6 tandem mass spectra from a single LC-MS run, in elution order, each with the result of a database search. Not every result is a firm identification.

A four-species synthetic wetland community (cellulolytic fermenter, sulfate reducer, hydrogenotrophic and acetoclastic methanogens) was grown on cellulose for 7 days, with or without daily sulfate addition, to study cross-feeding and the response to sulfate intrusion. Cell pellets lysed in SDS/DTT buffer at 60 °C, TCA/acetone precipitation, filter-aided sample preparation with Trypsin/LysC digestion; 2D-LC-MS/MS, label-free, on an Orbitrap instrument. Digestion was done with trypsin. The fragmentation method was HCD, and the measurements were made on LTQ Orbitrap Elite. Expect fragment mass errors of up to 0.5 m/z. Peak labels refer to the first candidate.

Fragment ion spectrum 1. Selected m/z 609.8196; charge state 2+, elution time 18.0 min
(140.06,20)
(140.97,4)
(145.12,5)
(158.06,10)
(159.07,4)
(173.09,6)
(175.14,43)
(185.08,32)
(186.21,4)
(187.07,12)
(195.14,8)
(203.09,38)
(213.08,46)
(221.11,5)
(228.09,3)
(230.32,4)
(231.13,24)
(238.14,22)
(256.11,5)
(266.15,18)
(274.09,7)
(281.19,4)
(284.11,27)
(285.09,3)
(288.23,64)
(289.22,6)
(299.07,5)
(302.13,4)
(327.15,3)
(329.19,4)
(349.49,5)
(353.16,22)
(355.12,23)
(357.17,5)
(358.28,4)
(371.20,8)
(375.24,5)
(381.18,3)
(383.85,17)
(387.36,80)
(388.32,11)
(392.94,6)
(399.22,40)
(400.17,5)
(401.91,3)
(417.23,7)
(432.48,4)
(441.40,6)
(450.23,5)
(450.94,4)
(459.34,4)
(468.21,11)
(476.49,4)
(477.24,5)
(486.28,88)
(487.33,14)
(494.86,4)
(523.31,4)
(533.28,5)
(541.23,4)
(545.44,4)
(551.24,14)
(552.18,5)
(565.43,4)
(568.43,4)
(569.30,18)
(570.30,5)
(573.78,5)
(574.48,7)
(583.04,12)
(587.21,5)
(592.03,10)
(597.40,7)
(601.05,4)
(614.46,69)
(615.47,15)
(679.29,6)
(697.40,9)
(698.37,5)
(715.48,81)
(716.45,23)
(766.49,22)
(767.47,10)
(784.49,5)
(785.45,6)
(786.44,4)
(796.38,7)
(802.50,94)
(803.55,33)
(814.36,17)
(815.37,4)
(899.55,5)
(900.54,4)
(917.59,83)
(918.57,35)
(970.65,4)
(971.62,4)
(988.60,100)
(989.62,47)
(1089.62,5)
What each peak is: y1-17 at 158.06, y1 at 175.14, a2 at 203.09, b2-18 at 213.08, b2 at 231.13, a3 at 274.09, b3-18 at 284.11, y2 at 288.23, b3 at 302.13, y3 at 387.36, y3 13C at 388.32, b4-18 at 399.22, b4 at 417.23, y4 at 486.28, y4 13C at 487.33, b6-18 at 587.21, y5-17 at 597.40, y5 at 614.46, y5 13C at 615.47, y6-18 at 697.40, y6 at 715.48, y6 13C at 716.45, y7-18 at 784.49, y7-17 at 785.45, y7-17 13C at 786.44, y7 at 802.50, y7 13C at 803.55, b8-18 at 814.36, y8-18 at 899.55, y8 at 917.59, y8 13C at 918.57, y9-18 at 970.65, y9 at 988.60, y9 13C at 989.62, y10 at 1089.62
What it could be:
#1 ETADSTQVVLR (99%)
Molecular formula: C50H87N15O20 | Share of listed intensity explained: 70% | Protein match: cellulase (Ccel_1648, B8I2K6) | Protein's organism: Ruminiclostridium cellulolyticum | Neutral mass: 1217.625 Da

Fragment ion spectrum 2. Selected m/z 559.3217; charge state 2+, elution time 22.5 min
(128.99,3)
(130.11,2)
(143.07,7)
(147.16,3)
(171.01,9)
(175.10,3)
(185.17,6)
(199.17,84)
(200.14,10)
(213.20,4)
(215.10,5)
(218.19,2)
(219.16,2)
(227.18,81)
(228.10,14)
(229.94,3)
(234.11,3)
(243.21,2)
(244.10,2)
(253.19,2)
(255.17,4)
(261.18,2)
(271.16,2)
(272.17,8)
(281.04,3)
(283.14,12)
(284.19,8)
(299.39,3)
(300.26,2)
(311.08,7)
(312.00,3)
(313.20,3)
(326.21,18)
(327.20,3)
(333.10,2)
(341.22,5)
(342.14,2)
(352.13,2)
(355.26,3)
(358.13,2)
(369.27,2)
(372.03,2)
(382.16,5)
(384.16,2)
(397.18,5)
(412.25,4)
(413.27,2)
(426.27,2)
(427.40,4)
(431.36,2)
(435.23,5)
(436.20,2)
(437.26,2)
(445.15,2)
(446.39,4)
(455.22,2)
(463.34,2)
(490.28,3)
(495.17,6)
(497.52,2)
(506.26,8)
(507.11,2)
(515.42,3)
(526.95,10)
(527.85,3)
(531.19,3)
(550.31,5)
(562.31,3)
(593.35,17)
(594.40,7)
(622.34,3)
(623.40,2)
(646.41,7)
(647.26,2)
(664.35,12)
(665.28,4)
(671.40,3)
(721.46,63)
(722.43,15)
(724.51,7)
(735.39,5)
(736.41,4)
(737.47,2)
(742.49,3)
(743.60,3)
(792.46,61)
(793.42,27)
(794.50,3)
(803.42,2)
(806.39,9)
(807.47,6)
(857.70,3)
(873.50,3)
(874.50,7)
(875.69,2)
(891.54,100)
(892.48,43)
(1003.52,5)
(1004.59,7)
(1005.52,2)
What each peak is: y1 at 175.10, a2 at 199.17, b2 at 227.18, y2-17 at 255.17, y2 at 272.17, b3 at 326.21, a4 at 369.27, y3 at 435.23, y3 13C at 436.20, y4 at 506.26, y4 13C at 507.11, y5 at 593.35, y6-18 at 646.41, y6 at 664.35, y6 13C at 665.28, y7 at 721.46, y7 13C at 722.43, y8 at 792.46, y8 13C at 793.42, y9-18 at 873.50, y9 at 891.54, y9 13C at 892.48, y10 at 1004.59, y10 13C at 1005.52
What it could be:
#1 IIVAGASAYPR (50%)
#2 LIVAGASAYPR (50%)
Leucine and isoleucine cannot be told apart here.
Neutral mass: 1116.629 Da

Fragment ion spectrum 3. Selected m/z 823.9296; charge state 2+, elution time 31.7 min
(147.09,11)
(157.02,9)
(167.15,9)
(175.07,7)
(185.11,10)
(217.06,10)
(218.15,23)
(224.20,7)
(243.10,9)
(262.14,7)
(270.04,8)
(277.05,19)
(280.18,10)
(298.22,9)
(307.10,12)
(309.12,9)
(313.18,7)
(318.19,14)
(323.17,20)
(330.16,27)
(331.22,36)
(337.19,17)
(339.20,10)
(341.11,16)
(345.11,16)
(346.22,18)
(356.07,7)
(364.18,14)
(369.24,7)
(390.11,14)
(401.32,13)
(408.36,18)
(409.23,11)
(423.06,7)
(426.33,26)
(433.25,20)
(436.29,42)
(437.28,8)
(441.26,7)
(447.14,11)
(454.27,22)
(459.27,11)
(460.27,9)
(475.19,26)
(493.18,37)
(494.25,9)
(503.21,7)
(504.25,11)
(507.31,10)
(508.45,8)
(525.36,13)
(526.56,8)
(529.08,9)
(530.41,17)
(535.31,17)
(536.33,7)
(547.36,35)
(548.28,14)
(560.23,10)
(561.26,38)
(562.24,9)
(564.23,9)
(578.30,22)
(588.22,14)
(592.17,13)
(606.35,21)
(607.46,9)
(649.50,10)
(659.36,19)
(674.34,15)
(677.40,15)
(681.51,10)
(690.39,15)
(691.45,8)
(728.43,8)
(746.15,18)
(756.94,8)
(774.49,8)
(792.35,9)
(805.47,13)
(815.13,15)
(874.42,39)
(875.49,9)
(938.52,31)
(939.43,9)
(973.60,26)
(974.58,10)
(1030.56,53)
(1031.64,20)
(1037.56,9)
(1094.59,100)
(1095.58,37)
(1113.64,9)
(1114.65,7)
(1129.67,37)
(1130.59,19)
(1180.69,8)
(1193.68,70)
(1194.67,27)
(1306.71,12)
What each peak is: b2 at 157.02, y1 at 175.07, y2 at 262.14, a4 at 313.18, b4-18 at 323.17, b4 at 341.11, a5 at 426.33, b5-18 at 436.29, b5-18 13C at 437.28, b5 at 454.27, y4 at 504.25, a6 at 525.36, b6-18 at 535.31, b6-18 13C at 536.33, y6 at 690.39, y14^2 at 746.15, y15^2 at 774.49, parent-18^2 at 815.13, y8 at 938.52, y8 13C at 939.43, y9 at 1037.56, y10 at 1094.59, y10 13C at 1095.58, y11 at 1193.68, y11 13C at 1194.67, y12 at 1306.71
What it could be:
#1 VGPSIVGVTM(ox)SVQNSR (99%)
Molecular formula: C68H119N21O24S | Share of listed intensity explained: 34% | Protein match: Peptidase S1 and S6 chymotrypsin/Hap (Ccel_2990, B8I8V2) | Protein's organism: Ruminiclostridium cellulolyticum | Neutral mass: 1645.845 Da

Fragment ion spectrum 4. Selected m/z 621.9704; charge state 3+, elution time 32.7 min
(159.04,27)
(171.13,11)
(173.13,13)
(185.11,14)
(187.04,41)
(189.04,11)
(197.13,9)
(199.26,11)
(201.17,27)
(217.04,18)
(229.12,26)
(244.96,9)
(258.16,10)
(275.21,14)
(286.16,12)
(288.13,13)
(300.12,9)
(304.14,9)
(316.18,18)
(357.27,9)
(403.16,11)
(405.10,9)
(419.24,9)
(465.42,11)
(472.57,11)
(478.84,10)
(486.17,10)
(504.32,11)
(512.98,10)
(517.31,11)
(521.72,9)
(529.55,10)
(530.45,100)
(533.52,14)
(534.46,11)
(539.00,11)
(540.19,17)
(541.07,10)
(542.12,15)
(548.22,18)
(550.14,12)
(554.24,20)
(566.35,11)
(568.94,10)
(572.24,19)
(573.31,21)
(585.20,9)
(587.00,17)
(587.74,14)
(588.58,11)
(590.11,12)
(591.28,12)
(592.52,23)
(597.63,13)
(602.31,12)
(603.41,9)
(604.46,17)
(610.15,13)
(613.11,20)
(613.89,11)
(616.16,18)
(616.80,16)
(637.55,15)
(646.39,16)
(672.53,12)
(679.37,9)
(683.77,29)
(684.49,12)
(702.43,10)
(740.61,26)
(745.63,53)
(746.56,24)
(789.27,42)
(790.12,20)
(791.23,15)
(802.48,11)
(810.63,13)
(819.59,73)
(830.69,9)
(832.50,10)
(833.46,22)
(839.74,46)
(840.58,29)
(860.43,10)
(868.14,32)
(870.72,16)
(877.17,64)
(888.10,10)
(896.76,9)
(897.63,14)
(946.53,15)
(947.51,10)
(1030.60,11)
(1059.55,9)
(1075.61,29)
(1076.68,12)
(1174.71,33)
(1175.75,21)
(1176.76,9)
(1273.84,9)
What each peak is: b2 at 187.04, y2 at 275.21, b3 at 288.13, y4 at 517.31, y9^2 at 587.74, parent-18^3 at 616.16, y10^2 at 637.55, y5 at 646.39, y12^2 at 745.63, y13^2 or b8 at 789.27, y6 at 832.50, y14^2 at 839.74, y7 at 946.53, y7 13C at 947.51, y8 at 1075.61, y8 13C at 1076.68, y9 at 1174.71, y9 13C at 1175.75, y10 at 1273.84
What it could be:
#1 ADTSSEVVENWEEIKK (99%)
Molecular formula: C80H126N20O31 | Share of listed intensity explained: 24% | Protein match: MazG family protein (Ccel_3086, B8I052) | Protein's organism: Ruminiclostridium cellulolyticum | Neutral mass: 1862.889 Da

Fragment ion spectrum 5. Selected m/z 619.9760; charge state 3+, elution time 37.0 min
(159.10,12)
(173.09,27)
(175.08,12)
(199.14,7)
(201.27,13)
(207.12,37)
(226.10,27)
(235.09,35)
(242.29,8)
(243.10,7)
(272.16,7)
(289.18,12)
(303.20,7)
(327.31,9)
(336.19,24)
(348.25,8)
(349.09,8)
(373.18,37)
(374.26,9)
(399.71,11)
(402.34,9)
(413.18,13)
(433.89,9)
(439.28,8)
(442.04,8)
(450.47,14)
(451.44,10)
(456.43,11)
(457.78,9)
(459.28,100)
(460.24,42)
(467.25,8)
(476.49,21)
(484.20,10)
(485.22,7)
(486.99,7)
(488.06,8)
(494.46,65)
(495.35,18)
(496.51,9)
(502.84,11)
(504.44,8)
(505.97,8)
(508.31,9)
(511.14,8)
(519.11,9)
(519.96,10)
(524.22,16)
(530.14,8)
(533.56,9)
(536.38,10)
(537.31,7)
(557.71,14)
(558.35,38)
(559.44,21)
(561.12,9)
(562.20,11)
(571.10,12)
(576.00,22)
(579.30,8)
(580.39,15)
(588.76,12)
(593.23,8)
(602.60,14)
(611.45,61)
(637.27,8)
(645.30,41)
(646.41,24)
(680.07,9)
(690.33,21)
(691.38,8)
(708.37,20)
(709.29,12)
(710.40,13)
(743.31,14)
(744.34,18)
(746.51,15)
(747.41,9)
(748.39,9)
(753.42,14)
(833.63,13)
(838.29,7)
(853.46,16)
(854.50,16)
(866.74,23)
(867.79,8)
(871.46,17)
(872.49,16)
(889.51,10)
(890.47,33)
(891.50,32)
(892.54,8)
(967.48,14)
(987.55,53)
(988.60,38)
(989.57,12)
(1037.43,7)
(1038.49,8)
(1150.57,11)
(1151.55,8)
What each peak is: y1 at 175.08, a2 at 207.12, b2 at 235.09, y2-17 at 272.16, y2 at 289.18, b3 at 336.19, y3 at 402.34, y4 at 459.28, y4 13C at 460.24, y10^2 at 494.46, b9-18^2 at 504.44, y5 at 558.35, y11^2 at 576.00, y6 at 645.30, b6-18 at 690.33, b6-18 13C at 691.38, b6 at 708.37, b6 13C at 709.29, y7 at 746.51, y7 13C at 747.41, b7 at 871.46, y9 at 890.47, y10 at 987.55, y10 13C at 988.60, y11 at 1150.57, y11 13C at 1151.55
What it could be:
#1 AYTPQFYPGSTSVGINR (99%)
Molecular formula: C84H124N22O26 | Share of listed intensity explained: 42% | Protein match: coenzyme-B sulfoethylthiotransferase (mcrG, F4BXY2) | Protein's organism: Methanothrix soehngenii | Neutral mass: 1856.906 Da

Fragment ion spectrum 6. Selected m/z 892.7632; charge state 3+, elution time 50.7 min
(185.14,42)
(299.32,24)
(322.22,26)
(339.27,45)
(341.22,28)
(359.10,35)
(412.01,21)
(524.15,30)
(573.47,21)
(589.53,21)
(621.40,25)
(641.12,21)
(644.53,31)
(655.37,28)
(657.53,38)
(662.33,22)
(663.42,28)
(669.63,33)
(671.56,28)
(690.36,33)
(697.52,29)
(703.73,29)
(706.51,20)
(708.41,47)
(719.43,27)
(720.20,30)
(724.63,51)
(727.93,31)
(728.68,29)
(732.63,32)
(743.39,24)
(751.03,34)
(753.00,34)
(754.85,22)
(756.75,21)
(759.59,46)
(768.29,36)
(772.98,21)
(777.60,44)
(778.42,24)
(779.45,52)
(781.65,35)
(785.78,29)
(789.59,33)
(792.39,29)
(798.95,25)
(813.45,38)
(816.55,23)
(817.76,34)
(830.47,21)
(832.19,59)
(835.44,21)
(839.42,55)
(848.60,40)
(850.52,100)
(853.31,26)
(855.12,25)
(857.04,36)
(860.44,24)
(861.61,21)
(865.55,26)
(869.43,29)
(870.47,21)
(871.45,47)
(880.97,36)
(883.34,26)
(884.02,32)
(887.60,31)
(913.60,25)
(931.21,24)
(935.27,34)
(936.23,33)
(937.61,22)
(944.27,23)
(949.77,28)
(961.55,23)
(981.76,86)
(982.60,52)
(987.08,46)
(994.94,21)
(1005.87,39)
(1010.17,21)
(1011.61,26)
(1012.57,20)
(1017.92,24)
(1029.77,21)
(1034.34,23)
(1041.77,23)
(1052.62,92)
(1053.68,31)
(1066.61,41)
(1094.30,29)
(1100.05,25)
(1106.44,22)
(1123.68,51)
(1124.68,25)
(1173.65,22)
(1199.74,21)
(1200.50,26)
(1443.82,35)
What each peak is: y2 at 322.22, b11^2 at 589.53, y5 at 621.40, y6 at 708.41, b15^2 at 777.60, y7 at 779.45, y17^2 at 835.44, b17^2 at 848.60, y8 at 850.52, b8-18 at 860.44, b19^2 at 949.77, y9 at 981.76, y9 13C at 982.60, y10 at 1052.62, y10 13C at 1053.68, y11 at 1123.68, y11 13C at 1124.68
What it could be:
#1 LDEQHPGTEVAM(ox)GTAAAMAASSIVFR (99%)
Molecular formula: C113H182N32O39S2 | Share of listed intensity explained: 24% | Protein match: Glucanase (Ccel_0734, B8I7V6) | Protein's organism: Ruminiclostridium cellulolyticum | Neutral mass: 2675.268 Da